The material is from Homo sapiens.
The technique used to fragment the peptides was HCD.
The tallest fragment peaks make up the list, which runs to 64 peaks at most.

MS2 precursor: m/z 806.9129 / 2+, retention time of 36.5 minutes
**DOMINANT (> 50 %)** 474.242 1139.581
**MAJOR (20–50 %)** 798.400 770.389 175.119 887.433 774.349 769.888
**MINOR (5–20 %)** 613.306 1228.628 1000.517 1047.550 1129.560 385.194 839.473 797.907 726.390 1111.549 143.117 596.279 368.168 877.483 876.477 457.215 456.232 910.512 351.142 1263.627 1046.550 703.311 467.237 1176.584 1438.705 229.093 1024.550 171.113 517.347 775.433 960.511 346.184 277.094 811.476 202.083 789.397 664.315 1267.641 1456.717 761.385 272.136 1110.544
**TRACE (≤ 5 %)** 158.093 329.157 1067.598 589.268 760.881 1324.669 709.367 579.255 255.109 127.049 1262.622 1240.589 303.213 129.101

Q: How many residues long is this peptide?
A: 14 amino acid residues.

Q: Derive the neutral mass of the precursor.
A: 1611.811 Da, where the mass equals 2 times (m/z − 1.00728).

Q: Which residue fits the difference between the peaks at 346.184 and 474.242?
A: A difference of 128.058 is observed; it matches glutamine (Q), residue mass 128.059.

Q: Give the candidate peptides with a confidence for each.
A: [+43.0058]-QGRVEILANDQGNR - 0.99

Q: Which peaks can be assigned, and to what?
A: y1-NH3 at 158.093, y1 at 175.119, b2 at 229.093, y2-NH3 at 272.136, y3-NH3 at 329.157, y3 at 346.184, b3-NH3 at 368.168, b3 at 385.194, y4-H2O at 456.232, y4-NH3 at 457.215, b4-NH3 at 467.237, y4 at 474.242, y5 at 589.268, b5-NH3 at 596.279, b5 at 613.306, y6 at 703.311, b6-NH3 at 709.367, b6 at 726.390, y7 at 774.349, precursor-H2O++ at 797.907, precursor-NH3++ at 798.400, a7 at 811.476, b7 at 839.473, y8 at 887.433, b8 at 910.512, y9 at 1000.517, b9 at 1024.550, y10-H2O at 1111.549, y10 at 1129.560, b10 at 1139.581, y11 at 1228.628, b11 at 1267.641, b12 at 1324.669, b13 at 1438.705

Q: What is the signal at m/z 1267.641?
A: The ion at m/z 1267.641 is b11, corresponding to the first 11 residues (QGRVEILANDQ), charge 1+.